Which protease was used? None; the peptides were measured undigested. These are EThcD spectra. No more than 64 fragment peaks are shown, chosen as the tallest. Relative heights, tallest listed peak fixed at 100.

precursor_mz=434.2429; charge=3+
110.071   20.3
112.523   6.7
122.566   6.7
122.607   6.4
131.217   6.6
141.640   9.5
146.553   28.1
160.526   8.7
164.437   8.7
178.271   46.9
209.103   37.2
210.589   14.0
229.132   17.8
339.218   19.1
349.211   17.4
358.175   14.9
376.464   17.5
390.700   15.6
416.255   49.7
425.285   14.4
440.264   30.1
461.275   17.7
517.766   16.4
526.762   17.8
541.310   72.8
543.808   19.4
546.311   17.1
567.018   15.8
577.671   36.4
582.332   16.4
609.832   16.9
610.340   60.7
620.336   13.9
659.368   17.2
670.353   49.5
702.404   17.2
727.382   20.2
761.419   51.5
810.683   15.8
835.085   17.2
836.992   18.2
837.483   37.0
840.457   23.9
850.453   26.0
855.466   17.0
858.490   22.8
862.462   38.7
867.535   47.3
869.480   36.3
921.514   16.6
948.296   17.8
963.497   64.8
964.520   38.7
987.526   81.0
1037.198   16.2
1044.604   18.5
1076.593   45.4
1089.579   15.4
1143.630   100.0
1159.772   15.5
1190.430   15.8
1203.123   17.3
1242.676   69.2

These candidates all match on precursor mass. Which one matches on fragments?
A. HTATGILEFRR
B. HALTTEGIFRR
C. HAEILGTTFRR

The answer is B.

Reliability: 0.99
What each peak is: 582.33 = y10++ | 761.42 = z6+ | 862.46 = z7+ | 1076.59 = z9+ | 209.10 = b2+ | 339.22 = c3+ | 440.26 = c4+ | 541.31 = c5+ | 670.35 = c6+ | 727.38 = c7+ | 840.46 = c8+ | 987.53 = c9+ | 1143.63 = c10+ | 964.52 = z8+H+ | 110.07 = immonium H